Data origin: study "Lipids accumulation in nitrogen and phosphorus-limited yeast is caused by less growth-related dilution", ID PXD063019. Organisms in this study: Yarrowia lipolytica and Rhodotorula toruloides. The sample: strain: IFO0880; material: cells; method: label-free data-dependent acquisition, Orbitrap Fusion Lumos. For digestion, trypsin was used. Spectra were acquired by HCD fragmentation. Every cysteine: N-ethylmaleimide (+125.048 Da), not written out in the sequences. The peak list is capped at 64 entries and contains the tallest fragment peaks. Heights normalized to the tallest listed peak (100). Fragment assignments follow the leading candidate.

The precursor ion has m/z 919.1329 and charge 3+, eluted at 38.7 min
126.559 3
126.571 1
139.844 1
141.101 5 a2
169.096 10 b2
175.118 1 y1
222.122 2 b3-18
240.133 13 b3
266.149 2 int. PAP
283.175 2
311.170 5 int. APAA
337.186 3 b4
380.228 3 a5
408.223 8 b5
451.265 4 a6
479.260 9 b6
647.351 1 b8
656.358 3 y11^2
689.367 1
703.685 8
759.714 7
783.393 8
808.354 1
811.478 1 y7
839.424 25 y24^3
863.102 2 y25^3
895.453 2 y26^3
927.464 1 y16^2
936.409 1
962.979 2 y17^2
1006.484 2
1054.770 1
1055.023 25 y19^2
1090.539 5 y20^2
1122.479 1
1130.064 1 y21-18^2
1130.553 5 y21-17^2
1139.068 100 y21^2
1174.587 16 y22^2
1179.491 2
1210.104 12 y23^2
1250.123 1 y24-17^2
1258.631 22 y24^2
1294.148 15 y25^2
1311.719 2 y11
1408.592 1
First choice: APAPAAPAPSAQQNGDSERQPLLQGQR [confident, 99%]
Error: -1.0 ppm | Backbone bonds with an ion: 13 of 26 | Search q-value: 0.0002 | Precursor neutral mass: 2754.377 Da